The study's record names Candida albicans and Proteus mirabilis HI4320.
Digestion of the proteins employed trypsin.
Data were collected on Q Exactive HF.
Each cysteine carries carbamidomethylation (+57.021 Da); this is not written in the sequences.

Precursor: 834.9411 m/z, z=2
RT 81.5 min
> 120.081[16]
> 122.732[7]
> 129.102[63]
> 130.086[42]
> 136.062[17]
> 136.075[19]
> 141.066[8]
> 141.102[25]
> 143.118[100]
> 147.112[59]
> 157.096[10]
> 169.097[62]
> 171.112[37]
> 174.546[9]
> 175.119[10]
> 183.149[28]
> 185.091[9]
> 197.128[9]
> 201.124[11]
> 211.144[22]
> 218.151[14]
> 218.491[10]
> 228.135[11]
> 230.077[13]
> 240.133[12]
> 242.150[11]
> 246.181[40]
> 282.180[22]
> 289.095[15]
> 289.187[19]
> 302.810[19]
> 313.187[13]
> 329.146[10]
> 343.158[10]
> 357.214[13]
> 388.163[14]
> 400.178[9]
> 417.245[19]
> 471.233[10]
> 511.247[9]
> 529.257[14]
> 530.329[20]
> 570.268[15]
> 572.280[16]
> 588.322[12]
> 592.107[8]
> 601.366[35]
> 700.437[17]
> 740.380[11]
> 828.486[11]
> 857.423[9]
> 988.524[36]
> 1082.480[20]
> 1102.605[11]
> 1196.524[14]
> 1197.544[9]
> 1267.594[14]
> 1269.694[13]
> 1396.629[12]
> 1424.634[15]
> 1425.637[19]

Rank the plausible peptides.
* AVGGDPALCQVALQAAK (prob. 0.99)

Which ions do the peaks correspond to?
143.118 = a2, 129.102 = y1-18, 147.112 = y1, 130.086 = y1-17, 171.112 = b2, 988.524 = y9, 601.366 = y6, 282.180 = PAL internal, 530.329 = y5, 289.187 = y3, 417.245 = y4, 700.437 = y7, 570.268 = PALCQ internal, 218.151 = y2, 388.163 = CQV internal, 1269.694 = y12, 230.077 = GGD internal, 313.187 = ALQ internal, 201.124 = y2-17, 828.486 = y8, 228.135 = b3, 329.146 = VGGD internal, 400.178 = b5

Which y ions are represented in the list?
y1, y2, y3, y4, y5, y6, y7, y8, y9 and y12.

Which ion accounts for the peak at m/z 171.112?
The signal at m/z 171.112 corresponds to b2, namely the first 2 residues (AV), charge 1+.

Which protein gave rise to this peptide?
TolA protein (tolA, B4ESS3, Proteus mirabilis), residues 315 to 331.